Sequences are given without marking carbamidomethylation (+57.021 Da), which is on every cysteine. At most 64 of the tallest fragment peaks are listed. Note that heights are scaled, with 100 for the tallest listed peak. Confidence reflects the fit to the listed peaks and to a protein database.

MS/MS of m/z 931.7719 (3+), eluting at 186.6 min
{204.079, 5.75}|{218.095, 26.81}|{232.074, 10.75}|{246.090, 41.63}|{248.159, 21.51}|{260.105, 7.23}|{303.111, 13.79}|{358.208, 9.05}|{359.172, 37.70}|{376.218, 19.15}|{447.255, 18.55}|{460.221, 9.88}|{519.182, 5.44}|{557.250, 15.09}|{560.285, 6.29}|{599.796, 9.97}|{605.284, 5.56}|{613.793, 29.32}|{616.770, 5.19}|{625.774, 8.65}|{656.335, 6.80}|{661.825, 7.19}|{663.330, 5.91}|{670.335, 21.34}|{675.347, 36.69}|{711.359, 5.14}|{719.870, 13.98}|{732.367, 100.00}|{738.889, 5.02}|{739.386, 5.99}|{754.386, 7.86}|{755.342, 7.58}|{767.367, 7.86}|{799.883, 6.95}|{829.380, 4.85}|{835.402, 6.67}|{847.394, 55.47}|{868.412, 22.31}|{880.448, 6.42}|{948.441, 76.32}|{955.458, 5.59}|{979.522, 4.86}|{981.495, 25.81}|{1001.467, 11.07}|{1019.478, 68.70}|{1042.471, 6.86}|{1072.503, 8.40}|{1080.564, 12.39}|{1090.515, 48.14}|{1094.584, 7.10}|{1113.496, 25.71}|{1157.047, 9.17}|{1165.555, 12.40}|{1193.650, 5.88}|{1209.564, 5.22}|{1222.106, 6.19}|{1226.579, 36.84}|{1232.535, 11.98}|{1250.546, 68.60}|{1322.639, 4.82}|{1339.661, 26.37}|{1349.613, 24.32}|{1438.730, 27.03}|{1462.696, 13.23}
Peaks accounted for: no ion series assigned
First choice: no reliable match
Measured neutral mass: 2792.294 Da

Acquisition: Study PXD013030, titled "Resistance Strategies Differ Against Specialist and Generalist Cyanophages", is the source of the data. The sample: organism: Synechococcus; treatment: cyanophage infection. Protein digestion was performed with trypsin. Instrument and fragmentation method: Q Exactive, HCD.